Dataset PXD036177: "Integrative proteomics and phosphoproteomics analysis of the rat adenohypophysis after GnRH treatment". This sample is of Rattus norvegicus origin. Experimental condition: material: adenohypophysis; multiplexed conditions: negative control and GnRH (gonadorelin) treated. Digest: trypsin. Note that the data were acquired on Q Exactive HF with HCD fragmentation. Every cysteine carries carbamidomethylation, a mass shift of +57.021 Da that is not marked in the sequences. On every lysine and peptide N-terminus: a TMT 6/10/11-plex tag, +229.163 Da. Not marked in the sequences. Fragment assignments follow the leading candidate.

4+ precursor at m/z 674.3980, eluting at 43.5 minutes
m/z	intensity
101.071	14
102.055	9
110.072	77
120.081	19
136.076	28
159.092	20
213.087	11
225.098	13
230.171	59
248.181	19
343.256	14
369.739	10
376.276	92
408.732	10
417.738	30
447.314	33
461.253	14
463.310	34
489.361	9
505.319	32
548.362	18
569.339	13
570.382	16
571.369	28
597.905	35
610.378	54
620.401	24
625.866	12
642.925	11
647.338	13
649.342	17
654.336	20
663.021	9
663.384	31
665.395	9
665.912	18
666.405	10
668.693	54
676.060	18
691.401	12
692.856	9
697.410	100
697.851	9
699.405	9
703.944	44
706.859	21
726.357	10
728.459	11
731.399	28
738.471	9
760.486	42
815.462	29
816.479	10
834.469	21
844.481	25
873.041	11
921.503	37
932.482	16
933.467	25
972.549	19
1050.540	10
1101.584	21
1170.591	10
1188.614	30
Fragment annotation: y1 (376.28), y2 (447.31), y3 (548.36), y4 (663.38), b1 (343.26), b3 (570.38), b7^2 (597.91), b9^2 (703.94), b10^2 (760.49), b12^2 (873.04), y7-H2O (932.48), y7-NH3 (933.47), imm. Q (101.07), imm. E (102.06), cleaved tag (230.17)
Ranking:
  LQVLGPKPDLPQGTEDTAK (0.99)
Modified residues: only the fixed ones; Error: +2.1 ppm; Share of listed intensity explained: 30%; Bond coverage: 10 of 18; Protein's organism: Rattus norvegicus; Termini: one end was not made by the enzyme; Residues whose order the peaks leave open: Q2-V3, L4-K7, P8-D9, P11-Q12, G13-E15